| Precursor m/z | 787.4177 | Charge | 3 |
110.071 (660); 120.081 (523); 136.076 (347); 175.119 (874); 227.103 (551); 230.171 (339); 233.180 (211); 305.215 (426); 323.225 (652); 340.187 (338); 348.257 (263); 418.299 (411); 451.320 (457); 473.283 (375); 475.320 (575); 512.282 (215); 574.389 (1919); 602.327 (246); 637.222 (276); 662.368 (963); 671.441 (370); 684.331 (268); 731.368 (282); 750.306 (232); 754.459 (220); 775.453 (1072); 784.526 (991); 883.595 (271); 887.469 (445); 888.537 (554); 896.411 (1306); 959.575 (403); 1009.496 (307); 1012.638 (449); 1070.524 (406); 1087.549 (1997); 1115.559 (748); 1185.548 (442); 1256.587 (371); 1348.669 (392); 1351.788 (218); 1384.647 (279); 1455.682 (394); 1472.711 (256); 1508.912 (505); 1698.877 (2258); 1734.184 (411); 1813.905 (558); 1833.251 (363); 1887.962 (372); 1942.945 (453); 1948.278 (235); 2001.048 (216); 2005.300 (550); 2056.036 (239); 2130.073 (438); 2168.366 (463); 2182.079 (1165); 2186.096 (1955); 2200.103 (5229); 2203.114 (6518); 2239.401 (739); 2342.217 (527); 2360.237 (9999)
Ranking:
- (tmtpro)-LEDLLAQADAEREELANR (very strong)
Calculated monoisotopic mass: 2359.2304 Da
Mass error: +0.4 ppm
Share of listed intensity explained: 43%
Cleavages seen: 13 of 17
Protein match: Ciliary rootlet coiled-coil, rootletin family member 2 (Crocc2, A0A8I6ABS7)
Protein's organism: Rattus norvegicus
Measured neutral mass: 2359.231 Da
Assigned peaks: parent (2360.237) | y15 (1698.877) | y9 (1087.549) | b4 (775.453) | b3 (662.368) | y1 (175.119) | y16 (1813.905) | b5 (888.537) | y17 (1942.945) | y7 (887.469) | y10-NH3 (1185.548) | tag ion (305.215) | b1 (418.299) | y9-NH3 (1070.524) | b6 (959.575) | y13-NH3 (1455.682) | y4 (473.283) | b14 (1887.962) | y11-NH3 (1256.587) | y6 (731.368) | y12-NH3 (1384.647) | y13 (1472.711) | y5 (602.327) | b15 (2001.048)

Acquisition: Sample source (organism): Rattus norvegicus. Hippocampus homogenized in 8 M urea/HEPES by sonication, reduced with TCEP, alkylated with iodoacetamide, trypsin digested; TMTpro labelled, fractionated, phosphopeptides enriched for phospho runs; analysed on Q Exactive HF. Recorded for this sample: material: hippocampus; time: aged (70 weeks old at start); tmt mix: ethanol gavage and water gavage rats; fraction: 19. Proteolysis: trypsin. Acquired on Q Exactive HF.